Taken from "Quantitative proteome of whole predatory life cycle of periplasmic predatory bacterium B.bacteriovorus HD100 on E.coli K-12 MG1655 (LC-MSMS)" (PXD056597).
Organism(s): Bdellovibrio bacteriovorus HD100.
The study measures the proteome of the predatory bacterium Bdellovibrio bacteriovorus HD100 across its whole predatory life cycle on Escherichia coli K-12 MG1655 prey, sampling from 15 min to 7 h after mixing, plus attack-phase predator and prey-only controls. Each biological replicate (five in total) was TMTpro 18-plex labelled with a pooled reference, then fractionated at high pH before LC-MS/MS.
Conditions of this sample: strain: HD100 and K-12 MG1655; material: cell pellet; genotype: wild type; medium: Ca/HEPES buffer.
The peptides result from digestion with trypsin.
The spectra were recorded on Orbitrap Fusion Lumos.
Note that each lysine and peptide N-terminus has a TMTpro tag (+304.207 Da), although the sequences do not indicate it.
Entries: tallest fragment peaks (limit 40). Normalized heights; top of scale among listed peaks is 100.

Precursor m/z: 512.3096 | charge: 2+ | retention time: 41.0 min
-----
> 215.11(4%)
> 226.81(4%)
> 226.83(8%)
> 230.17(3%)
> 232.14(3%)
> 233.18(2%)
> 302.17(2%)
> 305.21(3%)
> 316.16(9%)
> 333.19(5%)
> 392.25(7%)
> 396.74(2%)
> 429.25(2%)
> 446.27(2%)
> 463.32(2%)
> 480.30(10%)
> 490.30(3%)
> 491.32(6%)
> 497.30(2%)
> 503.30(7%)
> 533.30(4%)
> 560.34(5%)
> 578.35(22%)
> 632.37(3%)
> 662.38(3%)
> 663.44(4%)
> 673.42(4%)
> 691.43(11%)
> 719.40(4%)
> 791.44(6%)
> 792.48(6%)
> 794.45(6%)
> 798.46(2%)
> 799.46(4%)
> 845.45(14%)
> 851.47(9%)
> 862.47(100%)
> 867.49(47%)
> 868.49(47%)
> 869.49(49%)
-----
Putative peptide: SVSITGR (99%)
Formula: C37[13C]7H79N11[15N]2O14
Monoisotopic mass: 1022.6045 Da
Explained intensity: 26%
Backbone bonds with an ion: 5 of 6
Species: Bdellovibrio bacteriovorus
Neutral mass: 1022.605 Da
Identified fragments:
578.35 → b3
691.43 → b4
316.16 → y3-17
503.30 → p-18^2
392.25 → b1
792.48 → b5
491.32 → b2
560.34 → b3-18
333.19 → y3
663.44 → a4
533.30 → y5
673.42 → b4-18
215.11 → y2-17
632.37 → y6
305.21 → tag ion
232.14 → y2
446.27 → y4
429.25 → y4-17
302.17 → internal SIT
463.32 → a2